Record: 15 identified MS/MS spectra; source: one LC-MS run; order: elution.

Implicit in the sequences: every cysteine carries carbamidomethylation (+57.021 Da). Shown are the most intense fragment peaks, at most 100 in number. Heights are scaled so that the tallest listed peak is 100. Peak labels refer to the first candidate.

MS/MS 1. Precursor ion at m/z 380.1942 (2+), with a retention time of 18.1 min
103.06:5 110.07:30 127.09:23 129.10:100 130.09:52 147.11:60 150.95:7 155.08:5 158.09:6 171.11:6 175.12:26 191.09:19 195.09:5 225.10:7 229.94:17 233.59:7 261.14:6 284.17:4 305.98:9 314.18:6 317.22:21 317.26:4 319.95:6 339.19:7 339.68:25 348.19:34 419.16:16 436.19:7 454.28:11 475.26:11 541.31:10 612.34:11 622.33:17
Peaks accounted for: 129.10: y1-H2O, 147.11: y1, 130.09: y1-NH3, 348.19: prec-CH4SO(2+), 110.07: H immonium, 317.22: y3, 191.09: a2, 612.34: y6, 454.28: y4, 541.31: y5, 436.19: b5-CH4SO, 155.08: b2-CH4SO
Hits:
1) M(ox)ASHGIK, very high, 99%
Precursor mass error: -0.9 ppm
Taxon: Homo sapiens
Precursor neutral mass: 758.374 Da
Residues the ladder does not order: G5-I6

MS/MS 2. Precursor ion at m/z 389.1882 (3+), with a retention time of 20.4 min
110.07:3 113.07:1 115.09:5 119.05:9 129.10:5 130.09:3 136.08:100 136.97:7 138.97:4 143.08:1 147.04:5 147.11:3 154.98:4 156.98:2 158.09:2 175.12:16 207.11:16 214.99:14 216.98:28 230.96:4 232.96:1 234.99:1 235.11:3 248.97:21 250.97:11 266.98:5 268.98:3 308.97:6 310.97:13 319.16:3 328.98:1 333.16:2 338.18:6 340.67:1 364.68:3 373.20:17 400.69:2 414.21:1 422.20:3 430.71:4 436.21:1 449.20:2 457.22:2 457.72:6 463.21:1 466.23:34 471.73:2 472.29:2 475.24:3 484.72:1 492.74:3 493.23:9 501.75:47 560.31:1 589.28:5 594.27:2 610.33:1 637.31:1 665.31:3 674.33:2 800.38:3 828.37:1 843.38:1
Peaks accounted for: 136.08: Y immonium, 501.75: y8(2+), 466.23: y7(2+), 373.20: y5(2+), 207.11: a2, 175.12: y1, 493.23: y8-NH3(2+), 338.18: y2, 457.72: y7-NH3(2+), 115.09: internal AA-CO, 589.28: y4, 430.71: y6(2+), 235.11: b2, 110.07: H immonium, 422.20: y6-NH3(2+), 364.68: y5-NH3(2+), 475.24: y3, 800.38: a7, 492.74: y8-H2O(2+), 457.22: y7-H2O(2+), 158.09: y1-NH3, 843.38: y6-NH3, 828.37: b7, 414.21: internal AADR, 143.08: internal AA
Hits:
1) YAADRNHYR, very high, 99%
Precursor mass error: +0.3 ppm
Taxon: Homo sapiens
Precursor neutral mass: 1164.543 Da
Residues the ladder does not order: none

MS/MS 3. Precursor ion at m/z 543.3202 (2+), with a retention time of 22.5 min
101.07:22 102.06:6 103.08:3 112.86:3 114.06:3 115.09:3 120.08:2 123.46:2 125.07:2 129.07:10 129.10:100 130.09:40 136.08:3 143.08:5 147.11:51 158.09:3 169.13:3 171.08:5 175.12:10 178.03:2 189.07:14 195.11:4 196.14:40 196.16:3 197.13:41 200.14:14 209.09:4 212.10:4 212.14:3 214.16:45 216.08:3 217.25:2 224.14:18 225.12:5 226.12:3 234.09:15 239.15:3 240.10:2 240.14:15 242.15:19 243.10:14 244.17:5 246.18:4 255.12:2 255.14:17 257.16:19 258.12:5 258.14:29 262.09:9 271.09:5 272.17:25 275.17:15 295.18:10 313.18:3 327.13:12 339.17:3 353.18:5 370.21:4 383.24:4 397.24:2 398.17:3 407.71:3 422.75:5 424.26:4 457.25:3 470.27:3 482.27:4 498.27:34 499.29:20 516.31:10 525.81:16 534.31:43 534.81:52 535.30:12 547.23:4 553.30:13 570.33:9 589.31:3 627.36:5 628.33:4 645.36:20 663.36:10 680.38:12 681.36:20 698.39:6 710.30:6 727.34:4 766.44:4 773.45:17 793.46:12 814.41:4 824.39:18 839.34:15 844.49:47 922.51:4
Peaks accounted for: 129.10: y1-H2O, 534.81: prec-NH3(2+), 147.11: y1, 844.49: y7, 214.16: a2, 534.31: prec-H2O(2+), 130.09: y1-NH3, 258.14: y2-NH3, 101.07: a1, 499.29: y4-NH3, 645.36: y5, 681.36: b6-NH3, 257.16: y2-H2O, 242.15: b2, 224.14: b2-H2O, 773.45: y6, 275.17: y2, 200.14: internal AK, 553.30: b5-NH3, 680.38: b6-H2O, 793.46: b7-H2O, 295.18: b3-H2O, 516.31: y4, 570.33: b5, 102.06: E immonium, 698.39: b6, 422.75: y7(2+), 225.12: b2-NH3, 627.36: y5-H2O, 922.51: b8-NH3, 628.33: y5-NH3, 424.26: b4-NH3, 370.21: internal QLQ, 470.27: b8(2+), 313.18: b3, 212.14: b4-H2O(2+), 397.24: b7-H2O(2+)
Hits:
1) QLAKEQLQK, very high, 99%
Precursor mass error: +1.6 ppm
Taxon: Homo sapiens
Precursor neutral mass: 1084.626 Da
Residues the ladder does not order: Q1-L2

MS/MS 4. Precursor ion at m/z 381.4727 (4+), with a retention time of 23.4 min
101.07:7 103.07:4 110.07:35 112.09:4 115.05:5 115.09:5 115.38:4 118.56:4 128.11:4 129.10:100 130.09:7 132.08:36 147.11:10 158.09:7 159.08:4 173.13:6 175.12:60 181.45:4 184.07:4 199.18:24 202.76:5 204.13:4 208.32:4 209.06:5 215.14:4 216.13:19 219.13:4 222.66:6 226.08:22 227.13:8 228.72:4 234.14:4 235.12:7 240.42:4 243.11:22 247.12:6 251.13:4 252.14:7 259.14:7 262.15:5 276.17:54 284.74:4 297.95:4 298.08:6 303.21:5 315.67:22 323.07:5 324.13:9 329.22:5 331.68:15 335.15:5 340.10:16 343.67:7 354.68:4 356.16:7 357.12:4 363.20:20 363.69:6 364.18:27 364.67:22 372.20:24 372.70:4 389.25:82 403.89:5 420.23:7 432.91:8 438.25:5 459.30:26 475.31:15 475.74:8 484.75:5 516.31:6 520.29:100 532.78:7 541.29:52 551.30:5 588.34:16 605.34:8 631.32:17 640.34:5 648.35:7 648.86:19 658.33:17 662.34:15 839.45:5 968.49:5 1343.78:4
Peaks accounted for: 175.12: y1, 541.29: y9(2+), 110.07: H immonium, 459.30: y4, 199.18: a2, 363.20: y6(2+), 648.86: y11(2+), 588.34: y5, 324.13: internal HEG, 475.74: y8-H2O(2+), 432.91: y11(3+), 605.34: y10(2+), 420.23: y7(2+), 158.09: y1-NH3, 532.78: y9-NH3(2+), 303.21: y2, 968.49: y8, 329.22: internal ISK, 839.45: y7, 403.89: y10(3+), 484.75: y8(2+), 640.34: y11-NH3(2+), 112.09: R-NH3 immonium
Hits:
1) IISKIENHEGVKR, very high, 99%
Precursor mass error: -0.7 ppm
Taxon: Homo sapiens
Precursor neutral mass: 1521.862 Da
Residues the ladder does not order: G10-V11

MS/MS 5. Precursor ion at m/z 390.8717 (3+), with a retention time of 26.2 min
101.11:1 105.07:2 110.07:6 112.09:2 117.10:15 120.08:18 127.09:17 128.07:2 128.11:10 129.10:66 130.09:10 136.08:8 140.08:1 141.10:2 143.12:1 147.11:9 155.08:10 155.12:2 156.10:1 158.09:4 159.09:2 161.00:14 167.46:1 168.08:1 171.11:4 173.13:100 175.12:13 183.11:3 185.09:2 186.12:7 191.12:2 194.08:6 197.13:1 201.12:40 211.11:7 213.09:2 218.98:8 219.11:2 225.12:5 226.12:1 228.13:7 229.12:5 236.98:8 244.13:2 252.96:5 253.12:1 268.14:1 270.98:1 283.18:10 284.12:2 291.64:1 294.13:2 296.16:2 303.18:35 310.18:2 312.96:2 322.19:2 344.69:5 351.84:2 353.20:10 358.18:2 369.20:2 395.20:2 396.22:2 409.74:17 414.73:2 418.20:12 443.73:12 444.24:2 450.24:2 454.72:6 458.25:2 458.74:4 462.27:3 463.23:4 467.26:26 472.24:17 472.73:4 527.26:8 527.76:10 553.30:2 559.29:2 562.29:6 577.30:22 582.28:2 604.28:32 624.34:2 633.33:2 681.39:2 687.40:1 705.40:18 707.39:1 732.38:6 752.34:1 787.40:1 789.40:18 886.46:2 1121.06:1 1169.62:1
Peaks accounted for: 303.18: y3, 604.28: y5, 789.40: y7, 472.24: y9(2+), 175.12: y1, 418.20: y4, 443.73: y8(2+), 527.76: y10-NH3(2+), 283.18: internal PGK, 527.26: y10-H2O(2+), 228.13: b2, 211.11: b2-NH3, 732.38: y6, 454.72: b9-NH3(2+), 158.09: y1-NH3, 463.23: b9(2+), 159.09: W immonium, 395.20: y7(2+), 294.13: y5-NH3(2+), 296.16: y8(3+), 112.09: R-NH3 immonium, 358.18: y6-NH3(2+), 886.46: y8, 101.11: K immonium
Hits:
1) VQGPGKWDGAR, very high, 99%
Precursor mass error: -0.8 ppm
Taxon: Homo sapiens
Precursor neutral mass: 1169.593 Da
Residues the ladder does not order: V1-Q2

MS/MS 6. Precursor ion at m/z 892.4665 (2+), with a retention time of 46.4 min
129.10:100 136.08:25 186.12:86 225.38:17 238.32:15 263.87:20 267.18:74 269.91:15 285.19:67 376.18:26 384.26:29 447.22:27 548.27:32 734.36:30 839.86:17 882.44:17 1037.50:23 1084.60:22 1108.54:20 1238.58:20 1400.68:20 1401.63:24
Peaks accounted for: 129.10: y1-H2O, 186.12: b2, 267.18: b3-H2O, 285.19: b3, 548.27: y6, 734.36: y8, 384.26: b4, 447.22: y5, 376.18: y4, 136.08: Y immonium, 1108.54: y12, 1400.68: y14
Hits:
1) GKVVYEAGVFSVTAGDGK, high, 90%
Precursor mass error: +1.8 ppm
Taxon: Homo sapiens
Precursor neutral mass: 1782.918 Da
Residues the ladder does not order: G1-K2, Y5-E6, A7-F10, S11-V12, G15-K18

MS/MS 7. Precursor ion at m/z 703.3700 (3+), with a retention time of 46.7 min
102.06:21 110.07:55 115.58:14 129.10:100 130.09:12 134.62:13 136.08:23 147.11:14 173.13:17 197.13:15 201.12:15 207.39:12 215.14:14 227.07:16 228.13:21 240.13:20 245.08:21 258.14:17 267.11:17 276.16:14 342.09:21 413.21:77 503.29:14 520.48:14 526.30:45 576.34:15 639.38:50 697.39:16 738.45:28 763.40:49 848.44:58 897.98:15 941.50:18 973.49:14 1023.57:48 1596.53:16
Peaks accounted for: 129.10: y1-H2O, 413.21: y3, 848.44: b15(2+), 110.07: H immonium, 639.38: y5, 1023.57: y9, 526.30: y4, 738.45: y6, 228.13: internal LN, 245.08: internal DE, 342.09: b3-NH3, 102.06: E immonium, 267.11: internal HE, 258.14: y2-H2O, 227.07: b2-NH3, 576.34: y10(2+), 503.29: y9-H2O(2+), 276.16: y2, 147.11: y1, 130.09: y1-NH3
Hits:
1) QDDELNLEKGDIVIIHEK, high, 90%
Precursor mass error: +4.0 ppm
Taxon: Homo sapiens
Precursor neutral mass: 2107.088 Da
Residues the ladder does not order: Q1-E8, G10-I12

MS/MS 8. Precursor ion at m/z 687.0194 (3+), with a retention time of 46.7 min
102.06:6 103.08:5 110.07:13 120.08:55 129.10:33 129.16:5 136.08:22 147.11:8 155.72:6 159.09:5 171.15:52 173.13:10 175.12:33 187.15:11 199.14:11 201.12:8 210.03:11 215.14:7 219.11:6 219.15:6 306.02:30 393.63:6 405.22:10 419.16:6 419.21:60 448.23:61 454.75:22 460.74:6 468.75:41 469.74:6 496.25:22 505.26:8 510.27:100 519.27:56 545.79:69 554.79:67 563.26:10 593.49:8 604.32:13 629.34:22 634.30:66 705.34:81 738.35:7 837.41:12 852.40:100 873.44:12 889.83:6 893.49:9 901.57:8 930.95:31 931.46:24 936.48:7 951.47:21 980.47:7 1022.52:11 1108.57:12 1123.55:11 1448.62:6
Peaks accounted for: 510.27: b9-H2O(2+), 852.40: y8, 705.34: y7, 545.79: b10-H2O(2+), 554.79: b10(2+), 634.30: y6, 448.23: y4, 419.21: b7(2+), 519.27: b9(2+), 120.08: F immonium, 171.15: a2, 468.75: b8(2+), 175.12: y1, 930.95: y17(2+), 951.47: y9, 110.07: H immonium, 604.32: b11(2+), 837.41: b7, 1108.57: b10, 873.44: y16(2+), 1022.52: y10, 199.14: b2, 1123.55: y11, 563.26: y5, 173.13: internal VT-CO, 201.12: internal VT, 936.48: b8, 219.11: internal FA, 102.06: E immonium
Hits:
1) VVDTRHEVTAVFAADAMAR, very high, 99%
Precursor mass error: +2.3 ppm
Taxon: Homo sapiens
Precursor neutral mass: 2058.036 Da
Residues the ladder does not order: T4-E7, A16-A18

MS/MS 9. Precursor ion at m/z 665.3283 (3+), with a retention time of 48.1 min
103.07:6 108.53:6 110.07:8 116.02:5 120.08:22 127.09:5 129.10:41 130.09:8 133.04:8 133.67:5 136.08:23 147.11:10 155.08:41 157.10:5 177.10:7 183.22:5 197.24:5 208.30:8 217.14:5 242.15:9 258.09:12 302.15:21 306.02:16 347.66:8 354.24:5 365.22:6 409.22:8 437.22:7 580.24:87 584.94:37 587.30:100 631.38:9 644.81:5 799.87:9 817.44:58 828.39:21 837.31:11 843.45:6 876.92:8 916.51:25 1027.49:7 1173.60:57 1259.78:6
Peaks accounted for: 587.30: y10(2+), 580.24: internal PGFYD, 817.44: y7, 1173.60: y10, 129.10: y1-H2O, 155.08: internal PG, 584.94: y15(3+), 916.51: y8, 136.08: Y immonium, 120.08: F immonium, 828.39: y14(2+), 302.15: internal PGF, 258.09: internal PC, 147.11: y1, 631.38: y5, 799.87: y13(2+), 242.15: b3, 409.22: y7(2+), 130.09: y1-NH3, 876.92: y15(2+), 133.04: C(cam) immonium, 127.09: internal PG-CO, 157.10: internal VG, 644.81: y11(2+)
Hits:
1) AGLPGFYDPCVGEEKNLK, very high, 99%
Precursor mass error: +0.8 ppm
Taxon: Homo sapiens
Precursor neutral mass: 1992.963 Da
Residues the ladder does not order: A1-L3, F6-Y7, P9-C10, G12-E13, E14-L17

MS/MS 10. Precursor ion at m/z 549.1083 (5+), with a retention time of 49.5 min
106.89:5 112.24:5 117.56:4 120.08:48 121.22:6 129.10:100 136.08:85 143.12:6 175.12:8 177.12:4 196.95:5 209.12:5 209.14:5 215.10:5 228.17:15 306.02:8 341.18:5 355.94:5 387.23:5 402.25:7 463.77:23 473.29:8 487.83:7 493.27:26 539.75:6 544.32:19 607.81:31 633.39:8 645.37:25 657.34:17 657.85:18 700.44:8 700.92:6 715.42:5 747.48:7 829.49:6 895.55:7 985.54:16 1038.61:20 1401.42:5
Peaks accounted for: 136.08: Y immonium, 120.08: F immonium, 607.81: y11(2+), 493.27: y9(2+), 645.37: y6, 544.32: y5, 657.34: y12(2+), 985.54: y9, 228.17: b2, 175.12: y1, 633.39: b12(2+), 473.29: y4, 487.83: b9(2+), 402.25: y3, 387.23: y7(2+), 341.18: internal PDK, 215.10: internal VD
Hits:
1) VKPIRPIGIFSGYVDNPDKTAANIR, very high, 99%
Precursor mass error: +1.0 ppm
Taxon: Homo sapiens
Precursor neutral mass: 2740.505 Da
Residues the ladder does not order: V1-K2, P3-I9, F10-G12, D15-N16, P17-D18, N23-I24

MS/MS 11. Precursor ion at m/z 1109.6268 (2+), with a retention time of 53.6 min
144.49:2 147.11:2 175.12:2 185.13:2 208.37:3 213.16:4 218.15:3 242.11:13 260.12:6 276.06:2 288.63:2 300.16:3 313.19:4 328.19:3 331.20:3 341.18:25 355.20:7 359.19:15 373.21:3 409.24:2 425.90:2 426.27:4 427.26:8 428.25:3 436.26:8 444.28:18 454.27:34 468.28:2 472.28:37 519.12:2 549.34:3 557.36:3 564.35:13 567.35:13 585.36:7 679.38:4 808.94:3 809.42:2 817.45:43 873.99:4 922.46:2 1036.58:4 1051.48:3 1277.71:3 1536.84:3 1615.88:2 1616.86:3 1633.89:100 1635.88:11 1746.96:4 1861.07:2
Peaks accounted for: 1633.89: y14, 817.45: y14(2+), 472.28: b5, 454.27: b5-H2O, 341.18: b4-H2O, 444.28: a5, 359.19: b4, 567.35: b6-H2O, 242.11: b3-H2O, 564.35: y4, 585.36: b6, 260.12: b3, 1746.96: y15, 873.99: y15(2+), 1036.58: y8, 213.16: internal VL, 679.38: y5, 557.36: a6, 1616.86: y14-NH3, 331.20: a4, 1277.71: y10, 808.94: y14-NH3(2+), 1536.84: y13, 1615.88: y14-H2O, 175.12: y1
Hits:
1) TGTVLIPGTTQLTQKDILYR, very high, 99%
Precursor mass error: +1.0 ppm
Taxon: Homo sapiens
Precursor neutral mass: 2217.239 Da
Residues the ladder does not order: T1-T3, G8-T10, Q11-L12, T13-K15, I17-Y19

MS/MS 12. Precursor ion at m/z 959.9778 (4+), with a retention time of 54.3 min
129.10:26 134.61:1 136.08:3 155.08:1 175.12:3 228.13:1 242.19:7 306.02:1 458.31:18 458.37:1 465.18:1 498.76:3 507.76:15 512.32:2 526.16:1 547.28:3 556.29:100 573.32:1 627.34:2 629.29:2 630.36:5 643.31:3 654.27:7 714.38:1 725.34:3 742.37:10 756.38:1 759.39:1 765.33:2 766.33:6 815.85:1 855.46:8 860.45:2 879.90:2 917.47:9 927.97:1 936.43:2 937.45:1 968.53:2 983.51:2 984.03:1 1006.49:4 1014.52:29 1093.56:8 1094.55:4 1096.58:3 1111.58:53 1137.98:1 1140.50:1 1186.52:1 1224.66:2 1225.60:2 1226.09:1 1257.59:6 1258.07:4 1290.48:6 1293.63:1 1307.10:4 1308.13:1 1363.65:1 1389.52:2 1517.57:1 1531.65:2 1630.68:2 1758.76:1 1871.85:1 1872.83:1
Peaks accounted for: 556.29: y11(2+), 1111.58: y11, 1014.52: y10, 458.31: y4, 507.76: y10(2+), 742.37: y7-NH3, 917.47: y9, 1093.56: y11-H2O, 242.19: b2, 766.33: b14(2+), 1257.59: b23(2+), 630.36: y6, 1307.10: b24(2+), 1006.49: b10, 1094.55: y11-NH3, 547.28: y11-H2O(2+), 175.12: y1, 136.08: Y immonium, 498.76: y10-H2O(2+), 1531.65: b14, 860.45: y8, 879.90: b16(2+), 936.43: b17(2+), 1224.66: y12, 983.51: y19(2+), 1871.85: b17, 573.32: y5, 228.13: internal VQ, 759.39: y7, 1363.65: b25(2+), 1758.76: b16, 155.08: internal PG, 465.18: internal PGYM(ox), 526.16: internal SCYD
Hits:
1) IKPGYM(ox)GTAASCYDVQIIDDKGNVLPPGTEGDIGIR, high, 90%
Precursor mass error: +1.6 ppm
Taxon: Homo sapiens
Precursor neutral mass: 3835.882 Da
Residues the ladder does not order: I1-K2, P3-A10, S11-D14, V15-Q16, I18-N23, I33-I35

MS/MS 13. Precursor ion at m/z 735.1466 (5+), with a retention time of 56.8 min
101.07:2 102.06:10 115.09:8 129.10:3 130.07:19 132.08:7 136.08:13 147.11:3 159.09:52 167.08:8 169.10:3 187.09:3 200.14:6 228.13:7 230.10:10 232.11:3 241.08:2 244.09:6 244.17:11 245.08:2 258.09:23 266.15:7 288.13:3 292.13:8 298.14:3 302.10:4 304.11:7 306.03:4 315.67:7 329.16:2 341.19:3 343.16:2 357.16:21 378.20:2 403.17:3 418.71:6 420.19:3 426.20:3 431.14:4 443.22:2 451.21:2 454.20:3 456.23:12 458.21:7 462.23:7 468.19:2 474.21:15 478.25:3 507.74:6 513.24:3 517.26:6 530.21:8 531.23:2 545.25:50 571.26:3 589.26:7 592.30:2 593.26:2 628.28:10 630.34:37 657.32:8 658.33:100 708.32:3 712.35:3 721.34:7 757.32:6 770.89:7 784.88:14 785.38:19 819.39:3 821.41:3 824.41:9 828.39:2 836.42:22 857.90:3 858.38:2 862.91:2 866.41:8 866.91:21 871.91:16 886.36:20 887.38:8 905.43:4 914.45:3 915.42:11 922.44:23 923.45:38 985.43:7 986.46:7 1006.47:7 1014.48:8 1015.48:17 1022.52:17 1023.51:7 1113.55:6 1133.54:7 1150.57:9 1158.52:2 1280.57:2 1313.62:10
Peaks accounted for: 658.33: b6, 159.09: W immonium, 545.25: b5, 923.45: y8, 630.34: a6, 922.44: y16(2+), 258.09: internal PC, 836.42: y7, 357.16: internal PCV, 1022.52: y9, 1015.48: y17(2+), 871.91: y15(2+), 474.21: b4, 136.08: Y immonium, 915.42: b8, 1313.62: y11, 230.10: internal PC-CO, 102.06: E immonium, 628.28: internal PCVVGD, 1150.57: y10, 1014.48: b9, 292.13: internal QY, 657.32: y11(2+), 228.13: internal VQ, 770.89: y13(2+), 462.23: y8(2+), 458.21: b8(2+), 721.34: y12(2+), 304.11: internal TSD, 1133.54: y10-NH3, 1006.47: y17-H2O(2+), 418.71: y7(2+), 517.26: a5, 200.14: internal VQ-CO, 1113.55: b10, 507.74: b9(2+), 431.14: internal GDEE, 302.10: internal GDE, 905.43: y8-H2O, 341.19: y3, 712.35: y12-H2O(2+), 288.13: y5-NH3(2+), 819.39: y7-NH3, 129.10: y1-H2O, 478.25: y4, 147.11: y1, 420.19: internal QYQ, 245.08: internal DE, 862.91: y15-H2O(2+), 828.39: y14(2+), 343.16: internal DVQ, 592.30: y5, 378.20: b7(2+), 101.07: Q immonium
Hits:
1) GRMEAIPCVVGDEEVWTSDVQYQVSPFNHGHK, very high, 99%
Precursor mass error: +0.9 ppm
Taxon: Homo sapiens
Precursor neutral mass: 3670.697 Da
Residues the ladder does not order: G1-E4, G11-V15, P26-F27, G30-H31

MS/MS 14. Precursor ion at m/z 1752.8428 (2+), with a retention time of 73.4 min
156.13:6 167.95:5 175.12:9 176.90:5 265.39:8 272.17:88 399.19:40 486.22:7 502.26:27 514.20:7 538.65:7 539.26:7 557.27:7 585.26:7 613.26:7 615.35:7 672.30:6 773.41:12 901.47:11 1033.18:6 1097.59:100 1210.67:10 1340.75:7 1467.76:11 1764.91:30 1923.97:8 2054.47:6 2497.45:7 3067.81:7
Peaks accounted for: 1097.59: y10, 272.17: y2, 399.19: internal PSVD, 502.26: y4, 773.41: y7, 901.47: y8, 1467.76: y13, 1210.67: y11, 175.12: y1, 557.27: b6-H2O, 615.35: y5, 672.30: b7-H2O
Hits:
1) GFSPSVDWETVDFDSAPSIQELPVQSAITEPR, high, 90%
Precursor mass error: -0.6 ppm
Taxon: Homo sapiens
Precursor neutral mass: 3503.671 Da
Residues the ladder does not order: G1-I19, Q20-E21, P23-V24, S26-A27, T29-E30

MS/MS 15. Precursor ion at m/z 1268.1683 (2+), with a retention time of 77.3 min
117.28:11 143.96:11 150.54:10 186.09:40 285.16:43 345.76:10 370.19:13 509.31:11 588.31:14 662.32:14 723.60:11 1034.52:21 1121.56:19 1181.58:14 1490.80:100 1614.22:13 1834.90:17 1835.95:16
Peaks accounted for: 1490.80: y13, 285.16: b3, 186.09: b2, 1034.52: y9, 662.32: y5, 1181.58: y10, 588.31: b6
Hits:
1) GQVVGFISQEPVLFGTTIMENIR, high, 90%
Precursor mass error: +0.7 ppm
Taxon: Homo sapiens
Precursor neutral mass: 2534.322 Da
Residues the ladder does not order: G1-Q2, V4-F6, I7-E10, P11-L13, G15-I18, M19-R23

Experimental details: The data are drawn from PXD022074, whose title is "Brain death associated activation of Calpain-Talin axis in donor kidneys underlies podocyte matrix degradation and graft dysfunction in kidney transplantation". Taxonomy: Homo sapiens. Proteins were cut into peptides with trypsin. Analysis was carried out on Q Exactive HF.